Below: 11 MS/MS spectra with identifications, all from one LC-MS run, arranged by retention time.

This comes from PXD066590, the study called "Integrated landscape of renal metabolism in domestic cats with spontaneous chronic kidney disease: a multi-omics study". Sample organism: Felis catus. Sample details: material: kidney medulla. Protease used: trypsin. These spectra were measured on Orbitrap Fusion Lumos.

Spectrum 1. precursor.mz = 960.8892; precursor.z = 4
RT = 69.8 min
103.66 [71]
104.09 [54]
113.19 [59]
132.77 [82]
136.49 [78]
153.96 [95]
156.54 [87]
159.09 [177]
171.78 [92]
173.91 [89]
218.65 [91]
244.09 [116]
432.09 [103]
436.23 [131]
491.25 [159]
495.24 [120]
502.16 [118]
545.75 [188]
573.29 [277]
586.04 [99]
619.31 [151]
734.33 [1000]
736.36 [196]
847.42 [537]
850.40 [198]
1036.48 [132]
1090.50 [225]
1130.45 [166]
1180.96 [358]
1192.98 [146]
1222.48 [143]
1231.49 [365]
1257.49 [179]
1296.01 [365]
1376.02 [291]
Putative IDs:
* (tmt)-TC(cam)QDINEC(cam)ETTNEC(cam)REDEMC(cam)WNYHGGFR | confident
Monoisotopic mass: 3839.5330 Da
Precursor mass error: -1.4 ppm
Protein match: EGF-like domain-containing protein (EFEMP1, A0ABI7VR07)
Stretches of unproven order: T1-C2, N6-E7, T11-D17, E18-C20, G25-R28
Fragment ions:
- 159.09: imm. W
- 244.09: int QD
- 436.23: y4
- 491.25: b2
- 573.29: y5
- 619.31: b3
- 734.33: b4
- 736.36: y6
- 847.42: b5
- 850.40: y7
- 1036.48: y8
- 1090.50: b7
- 1180.96: y18^2
- 1192.98: b17^2
- 1222.48: y19-18^2
- 1231.49: y19^2
- 1296.01: y20^2
- 1376.02: y21^2

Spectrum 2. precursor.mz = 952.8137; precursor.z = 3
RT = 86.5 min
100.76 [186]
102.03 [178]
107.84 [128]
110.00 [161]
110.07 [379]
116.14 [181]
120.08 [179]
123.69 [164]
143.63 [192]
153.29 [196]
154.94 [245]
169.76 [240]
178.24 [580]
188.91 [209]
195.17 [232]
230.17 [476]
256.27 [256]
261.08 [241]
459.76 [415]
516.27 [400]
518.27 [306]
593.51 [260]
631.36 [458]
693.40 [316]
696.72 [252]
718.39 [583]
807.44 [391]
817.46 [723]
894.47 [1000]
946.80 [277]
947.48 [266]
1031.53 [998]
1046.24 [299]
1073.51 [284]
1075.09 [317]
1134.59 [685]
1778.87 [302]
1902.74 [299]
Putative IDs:
* (tmt)-SSNLSVTTDFSESLQHSNTESK(tmt) | probable
Monoisotopic mass: 2855.4191 Da
Precursor mass error: +0.1 ppm
Protein match: LIM domain 7 (LMO7, A0ABI7W017)
Stretches of unproven order: S1-N3, T7-D9, F10-Q15, T19-K22
Fragment ions:
- 110.07: imm. H
- 120.08: imm. F
- 230.17: cleaved tag
- 516.27: y7^2
- 518.27: b3
- 631.36: b4
- 693.40: y4
- 718.39: b5
- 807.44: y5
- 817.46: b6
- 894.47: y6
- 1031.53: y7
- 1073.51: b18-18^2
- 1134.59: b9

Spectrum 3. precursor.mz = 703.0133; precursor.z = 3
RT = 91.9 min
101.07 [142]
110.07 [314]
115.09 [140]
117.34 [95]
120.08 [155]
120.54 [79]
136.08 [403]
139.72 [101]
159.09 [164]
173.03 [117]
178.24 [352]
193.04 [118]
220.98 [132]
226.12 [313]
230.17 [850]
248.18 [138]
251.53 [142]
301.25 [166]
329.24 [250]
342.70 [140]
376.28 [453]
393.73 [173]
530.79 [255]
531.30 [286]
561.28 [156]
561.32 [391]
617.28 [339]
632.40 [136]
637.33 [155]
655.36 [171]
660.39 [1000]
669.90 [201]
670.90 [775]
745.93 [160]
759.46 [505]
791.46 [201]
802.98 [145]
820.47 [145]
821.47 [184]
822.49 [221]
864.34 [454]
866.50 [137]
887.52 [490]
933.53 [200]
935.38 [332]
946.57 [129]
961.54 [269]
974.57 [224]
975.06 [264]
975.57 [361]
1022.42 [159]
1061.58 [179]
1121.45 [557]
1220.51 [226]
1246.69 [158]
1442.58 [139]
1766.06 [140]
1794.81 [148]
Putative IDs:
* (tmt)-SPFVVQVGEAC(cam)SPNAC(cam)R | confident
Monoisotopic mass: 2106.0189 Da
Precursor mass error: -0.4 ppm
Protein match: Calponin-homology (CH) domain-containing protein (FLNB, A0ABI7YC43)
Stretches of unproven order: S1-F3, G8-E9, C11-S12, P13-R17
Fragment ions:
- 101.07: imm. Q
- 120.08: imm. F
- 230.17: cleaved tag
- 561.32: b3
- 617.28: y5
- 660.39: b4
- 759.46: b5
- 864.34: y7
- 887.52: b6
- 935.38: y8
- 1121.45: y10
- 1220.51: y11

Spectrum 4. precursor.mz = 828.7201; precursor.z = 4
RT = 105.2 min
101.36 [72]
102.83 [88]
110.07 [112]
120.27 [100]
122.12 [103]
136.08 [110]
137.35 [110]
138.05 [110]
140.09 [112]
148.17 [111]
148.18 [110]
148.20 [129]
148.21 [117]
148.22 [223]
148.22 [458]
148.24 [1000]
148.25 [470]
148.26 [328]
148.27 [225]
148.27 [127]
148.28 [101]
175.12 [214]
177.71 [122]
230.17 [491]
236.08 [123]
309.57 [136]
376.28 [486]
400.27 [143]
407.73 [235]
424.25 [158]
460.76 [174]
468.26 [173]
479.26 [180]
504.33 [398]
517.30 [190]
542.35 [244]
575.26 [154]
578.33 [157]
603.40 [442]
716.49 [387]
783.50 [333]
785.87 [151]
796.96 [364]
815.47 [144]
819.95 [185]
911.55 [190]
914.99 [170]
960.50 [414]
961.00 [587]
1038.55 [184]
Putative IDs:
* (tmt)-AVAAASGGAGDAM(ox)ETGK(tmt)PGPVQVVLVQK(tmt) | probable
Monoisotopic mass: 3310.8527 Da
Precursor mass error: -0.4 ppm
Protein match: GB1/RHD3-type G domain-containing protein (ATL3, A0ABI8AGG4)
Stretches of unproven order: A1-V2, A5-K17, P18-V24
Fragment ions:
- 230.17: cleaved tag
- 376.28: y1
- 400.27: b2
- 479.26: int PGPVQ
- 504.33: y2
- 542.35: b4
- 578.33: int PGPVQV
- 603.40: y3
- 716.49: y4
- 960.50: b17^2

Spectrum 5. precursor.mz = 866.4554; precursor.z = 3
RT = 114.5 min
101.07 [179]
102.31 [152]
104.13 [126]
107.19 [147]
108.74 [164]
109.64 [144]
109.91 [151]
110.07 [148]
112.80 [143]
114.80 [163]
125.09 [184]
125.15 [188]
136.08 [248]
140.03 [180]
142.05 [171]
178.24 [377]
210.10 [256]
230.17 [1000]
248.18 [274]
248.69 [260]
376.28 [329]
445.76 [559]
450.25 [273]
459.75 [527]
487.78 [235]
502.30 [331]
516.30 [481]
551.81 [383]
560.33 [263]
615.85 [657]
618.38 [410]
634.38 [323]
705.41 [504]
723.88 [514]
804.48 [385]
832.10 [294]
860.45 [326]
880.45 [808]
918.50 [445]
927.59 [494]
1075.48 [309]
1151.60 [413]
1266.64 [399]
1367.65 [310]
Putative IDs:
* (tmt)-RFEQQLAQTDGTLSTLEFQR | probable
Monoisotopic mass: 2596.3448 Da
Precursor mass error: -0.2 ppm
Protein match: Charged multivesicular body protein 4A (A0ABI8A576)
Stretches of unproven order: R1-Q5, G11-L13, S14-E17, F18-R20
Fragment ions:
- 101.07: imm. Q
- 230.17: cleaved tag
- 450.25: y3
- 459.75: b5^2
- 516.30: b6^2
- 551.81: b7^2
- 615.85: b8^2
- 634.38: a3
- 723.88: b10^2
- 860.45: precursor-18^3
- 880.45: y7
- 918.50: b5
- 1151.60: y10
- 1266.64: y11

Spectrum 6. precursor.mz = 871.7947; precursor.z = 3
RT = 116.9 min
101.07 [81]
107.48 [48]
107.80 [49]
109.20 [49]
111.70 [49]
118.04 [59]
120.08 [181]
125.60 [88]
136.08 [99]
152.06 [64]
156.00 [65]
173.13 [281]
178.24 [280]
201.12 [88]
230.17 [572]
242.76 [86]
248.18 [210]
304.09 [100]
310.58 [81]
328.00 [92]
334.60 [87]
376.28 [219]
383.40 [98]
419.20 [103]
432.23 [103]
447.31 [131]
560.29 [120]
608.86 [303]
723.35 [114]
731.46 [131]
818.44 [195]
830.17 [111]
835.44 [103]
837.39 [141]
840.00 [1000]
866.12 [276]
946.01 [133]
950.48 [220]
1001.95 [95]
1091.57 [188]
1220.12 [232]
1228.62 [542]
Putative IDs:
* (tmt)-SDGAYNIFANDRESIGNLAK(tmt) | probable
Monoisotopic mass: 2612.3600 Da
Precursor mass error: +0.9 ppm
Protein match: Nidogen 1 (NID1, A0ABI7YTU5)
Stretches of unproven order: S1-D2, G3-A4, F8-D11, R12-I15, G16-L18
Fragment ions:
- 120.08: imm. F
- 136.08: imm. Y
- 230.17: cleaved tag
- 376.28: y1
- 432.23: b2
- 447.31: y2
- 560.29: b4
- 608.86: y9^2
- 723.35: b5
- 731.46: y5
- 837.39: b6
- 866.12: precursor-17^3
- 946.01: y15^2
- 950.48: b7
- 1091.57: y18^2

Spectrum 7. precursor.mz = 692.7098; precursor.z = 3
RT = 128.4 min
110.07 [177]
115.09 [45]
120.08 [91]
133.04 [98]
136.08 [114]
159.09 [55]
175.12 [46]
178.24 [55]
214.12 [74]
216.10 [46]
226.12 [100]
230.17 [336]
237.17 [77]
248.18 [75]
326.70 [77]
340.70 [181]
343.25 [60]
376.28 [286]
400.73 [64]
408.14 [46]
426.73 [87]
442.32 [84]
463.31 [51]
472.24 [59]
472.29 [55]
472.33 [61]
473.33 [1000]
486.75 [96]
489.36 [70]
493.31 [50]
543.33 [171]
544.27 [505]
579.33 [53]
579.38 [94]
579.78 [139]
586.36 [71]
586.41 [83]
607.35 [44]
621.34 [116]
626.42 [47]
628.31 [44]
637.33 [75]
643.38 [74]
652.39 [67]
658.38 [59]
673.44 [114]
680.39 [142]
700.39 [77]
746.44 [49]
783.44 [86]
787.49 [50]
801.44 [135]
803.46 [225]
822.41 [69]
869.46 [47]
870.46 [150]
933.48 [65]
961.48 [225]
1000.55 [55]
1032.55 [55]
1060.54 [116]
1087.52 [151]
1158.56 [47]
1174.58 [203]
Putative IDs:
* (tmt)-WGLGGTC(cam)VNVGC(cam)IPK(tmt) | confident
Monoisotopic mass: 2075.1062 Da
Precursor mass error: +0.7 ppm
Stretches of unproven order: W1-L3
Fragment ions:
- 133.04: imm. C(cam)
- 159.09: imm. W
- 216.10: int GGT
- 230.17: cleaved tag
- 237.17: y2^2
- 376.28: y1
- 473.33: y2
- 586.36: b3
- 586.41: y3
- 643.38: b4
- 700.39: b5
- 746.44: y4
- 783.44: b6-18
- 801.44: b6
- 803.46: y5
- 933.48: a7
- 961.48: b7
- 1032.55: a8
- 1060.54: b8
- 1174.58: b9

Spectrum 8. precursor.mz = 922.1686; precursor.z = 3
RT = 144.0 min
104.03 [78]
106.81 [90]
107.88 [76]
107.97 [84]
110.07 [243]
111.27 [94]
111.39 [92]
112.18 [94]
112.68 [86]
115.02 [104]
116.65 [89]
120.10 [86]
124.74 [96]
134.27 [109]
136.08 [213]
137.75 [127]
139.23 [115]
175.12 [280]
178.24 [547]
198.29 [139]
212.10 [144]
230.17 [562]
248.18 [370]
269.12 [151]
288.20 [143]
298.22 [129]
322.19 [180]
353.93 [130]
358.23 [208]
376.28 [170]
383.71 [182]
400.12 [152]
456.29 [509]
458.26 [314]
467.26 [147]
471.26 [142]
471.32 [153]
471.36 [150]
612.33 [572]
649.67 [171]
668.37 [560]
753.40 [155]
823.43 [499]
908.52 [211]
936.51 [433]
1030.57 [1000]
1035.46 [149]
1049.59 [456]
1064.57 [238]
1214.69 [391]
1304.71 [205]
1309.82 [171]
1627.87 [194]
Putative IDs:
* (tmt)-GGGGPGPGGLQSGQTIALPAQGLIEFR | probable
Monoisotopic mass: 2763.4871 Da
Precursor mass error: -1.1 ppm
Protein match: Purine rich element binding protein B (PURB, A0ABI7XAG7)
Stretches of unproven order: G1-G4, P5-G6, P7-G9, S12-I16, A17-L18, A20-E25
Fragment ions:
- 175.12: y1
- 212.10: int GGP
- 230.17: cleaved tag
- 269.12: int GGGP
- 322.19: y2
- 458.26: b4
- 467.26: y8^2
- 612.33: b6
- 823.43: b9
- 908.52: a10
- 936.51: b10
- 1030.57: y9
- 1064.57: b11
- 1214.69: y11

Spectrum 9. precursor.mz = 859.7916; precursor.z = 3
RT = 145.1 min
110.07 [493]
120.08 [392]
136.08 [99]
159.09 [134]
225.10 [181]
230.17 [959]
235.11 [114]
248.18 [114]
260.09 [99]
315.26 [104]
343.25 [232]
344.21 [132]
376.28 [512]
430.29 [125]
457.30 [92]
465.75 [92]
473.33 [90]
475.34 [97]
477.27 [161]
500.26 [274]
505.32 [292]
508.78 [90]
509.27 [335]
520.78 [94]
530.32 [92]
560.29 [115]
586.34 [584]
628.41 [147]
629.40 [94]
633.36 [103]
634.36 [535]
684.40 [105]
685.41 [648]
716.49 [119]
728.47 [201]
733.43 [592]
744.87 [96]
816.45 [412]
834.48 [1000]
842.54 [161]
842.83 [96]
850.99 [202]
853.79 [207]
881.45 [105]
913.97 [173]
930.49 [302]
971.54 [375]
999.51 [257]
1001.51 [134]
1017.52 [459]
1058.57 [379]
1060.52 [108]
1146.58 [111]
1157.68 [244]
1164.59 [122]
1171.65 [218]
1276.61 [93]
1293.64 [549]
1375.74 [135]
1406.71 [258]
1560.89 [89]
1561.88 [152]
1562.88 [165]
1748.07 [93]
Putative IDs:
* (tmt)-NIEVMNSFELLSHTVEEK(tmt) | confident
Monoisotopic mass: 2576.3562 Da
Precursor mass error: -1.2 ppm
Protein match: COP9 signalosome complex subunit 6 (COPS6, A0ABI7W8N2)
Stretches of unproven order: none
Fragment ions:
- 110.07: imm. H
- 120.08: imm. F
- 225.10: int SH
- 230.17: cleaved tag
- 235.11: int SF
- 344.21: b1
- 376.28: y1
- 457.30: b2
- 477.27: y6-18^2
- 505.32: y2
- 520.78: y7-18^2
- 586.34: b3
- 634.36: y3
- 685.41: b4
- 733.43: y4
- 816.45: b5
- 834.48: y5
- 853.79: precursor-18^3
- 913.97: b14-18^2
- 930.49: b6
- 971.54: y6
- 999.51: b7-18
- 1017.52: b7
- 1058.57: y7
- 1146.58: b8-18
- 1164.59: b8
- 1171.65: y8
- 1276.61: b9-17
- 1293.64: b9
- 1406.71: b10

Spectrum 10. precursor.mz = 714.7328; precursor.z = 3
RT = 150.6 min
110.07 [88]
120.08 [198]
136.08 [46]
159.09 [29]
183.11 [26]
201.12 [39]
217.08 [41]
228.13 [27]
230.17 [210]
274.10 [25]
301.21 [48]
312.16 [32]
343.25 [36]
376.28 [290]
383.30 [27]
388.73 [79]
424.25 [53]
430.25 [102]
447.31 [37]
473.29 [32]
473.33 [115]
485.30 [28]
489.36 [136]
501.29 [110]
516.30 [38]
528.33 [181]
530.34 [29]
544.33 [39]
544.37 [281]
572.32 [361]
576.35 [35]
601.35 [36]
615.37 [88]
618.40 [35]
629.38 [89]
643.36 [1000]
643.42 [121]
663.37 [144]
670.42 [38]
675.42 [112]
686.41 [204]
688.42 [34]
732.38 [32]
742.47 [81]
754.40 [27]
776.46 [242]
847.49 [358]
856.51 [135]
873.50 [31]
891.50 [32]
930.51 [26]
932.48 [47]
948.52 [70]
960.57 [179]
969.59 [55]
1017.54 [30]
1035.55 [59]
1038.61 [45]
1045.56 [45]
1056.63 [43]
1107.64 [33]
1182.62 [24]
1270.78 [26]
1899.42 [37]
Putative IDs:
* (tmt)-TQGFLALFSGDTGEIK(tmt) | confident
Monoisotopic mass: 2141.1774 Da
Precursor mass error: -0.4 ppm
Protein match: RuvB-like helicase (RUVBL2, A0ABI7YDC1)
Stretches of unproven order: T1-G3, D11-T12
Fragment ions:
- 120.08: imm. F
- 230.17: cleaved tag
- 274.10: int GDT
- 376.28: y1
- 489.36: y2
- 516.30: b3
- 618.40: y3
- 663.37: b4
- 675.42: y4
- 776.46: b5
- 847.49: b6
- 873.50: y6-18
- 891.50: y6
- 930.51: y7-18
- 948.52: y7
- 960.57: b7
- 1017.54: y8-18
- 1035.55: y8
- 1107.64: b8
- 1182.62: y9

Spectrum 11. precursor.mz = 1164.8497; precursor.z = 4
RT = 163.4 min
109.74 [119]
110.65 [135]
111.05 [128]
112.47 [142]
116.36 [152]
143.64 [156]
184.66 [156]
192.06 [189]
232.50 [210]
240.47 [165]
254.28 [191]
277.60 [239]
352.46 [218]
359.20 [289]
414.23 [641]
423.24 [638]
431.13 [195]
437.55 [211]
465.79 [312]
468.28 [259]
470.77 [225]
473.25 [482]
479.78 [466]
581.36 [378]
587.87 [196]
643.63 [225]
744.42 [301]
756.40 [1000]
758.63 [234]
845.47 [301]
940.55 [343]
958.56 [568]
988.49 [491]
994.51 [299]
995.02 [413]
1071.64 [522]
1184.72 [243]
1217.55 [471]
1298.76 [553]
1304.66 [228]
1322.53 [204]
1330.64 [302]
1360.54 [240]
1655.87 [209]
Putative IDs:
* (tmt)-THLYTLILNPDNSFEILVDQSVVNSGNLLNDMTPSVNPSR | probable
Monoisotopic mass: 4655.3744 Da
Precursor mass error: -1.0 ppm
Protein match: Calnexin (CANX, A0ABI7ZKC6)
Stretches of unproven order: T1-H2, P10-E15, I16-L28, N30-D31, M32-T33, P34-V36, P38-R40
Fragment ions:
- 359.20: y3
- 414.23: b5-18^2
- 423.24: b5^2
- 468.28: b2
- 470.77: b6-18^2
- 473.25: y4
- 479.78: b6^2
- 581.36: b3
- 744.42: b4
- 756.40: y7
- 845.47: b5
- 940.55: b6-18
- 958.56: b6
- 988.49: y9
- 994.51: b15^2
- 995.02: b15^2 iso1
- 1071.64: b7
- 1184.72: b8
- 1217.55: y11
- 1298.76: b9
- 1330.64: y12